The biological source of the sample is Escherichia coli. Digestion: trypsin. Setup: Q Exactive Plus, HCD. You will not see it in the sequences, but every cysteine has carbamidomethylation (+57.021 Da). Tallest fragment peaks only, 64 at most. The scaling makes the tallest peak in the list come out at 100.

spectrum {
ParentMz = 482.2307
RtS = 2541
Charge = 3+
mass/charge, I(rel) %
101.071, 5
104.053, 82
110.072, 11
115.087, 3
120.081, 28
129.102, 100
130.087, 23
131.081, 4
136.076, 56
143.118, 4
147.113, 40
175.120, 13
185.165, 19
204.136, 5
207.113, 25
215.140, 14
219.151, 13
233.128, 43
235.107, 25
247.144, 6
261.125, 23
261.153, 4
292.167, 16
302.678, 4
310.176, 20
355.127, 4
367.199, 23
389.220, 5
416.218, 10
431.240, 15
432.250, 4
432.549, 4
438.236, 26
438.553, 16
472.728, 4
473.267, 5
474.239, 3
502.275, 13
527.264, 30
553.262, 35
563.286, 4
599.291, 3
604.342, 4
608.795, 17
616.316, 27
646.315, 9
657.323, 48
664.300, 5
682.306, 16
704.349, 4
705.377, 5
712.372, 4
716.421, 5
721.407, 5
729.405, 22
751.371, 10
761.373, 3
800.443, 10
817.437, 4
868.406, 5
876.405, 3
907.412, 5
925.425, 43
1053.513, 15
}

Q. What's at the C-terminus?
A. K = lysine.

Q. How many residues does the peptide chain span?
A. It has 13 residues.

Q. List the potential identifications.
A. MPYKGSVEN[Deamidated]GAYK
Posterior probability: 0.99

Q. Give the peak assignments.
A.
- 104.05: imm M
- 129.10: y1-18
- 130.09: y1-17
- 136.08: imm Y
- 147.11: y1
- 207.11: internal AY-28
- 233.13: internal PY-28
- 235.11: internal AY
- 261.13: internal PY
- 292.17: y2-18
- 310.18: y2
- 389.22: internal PYK
- 438.24: y4
- 438.55: y12^3
- 527.26: y10^2
- 553.26: y5
- 608.80: y11^2
- 657.32: y12^2
- 682.31: y6
- 868.41: y8
- 907.41: y9-18
- 925.43: y9
- 1053.51: y10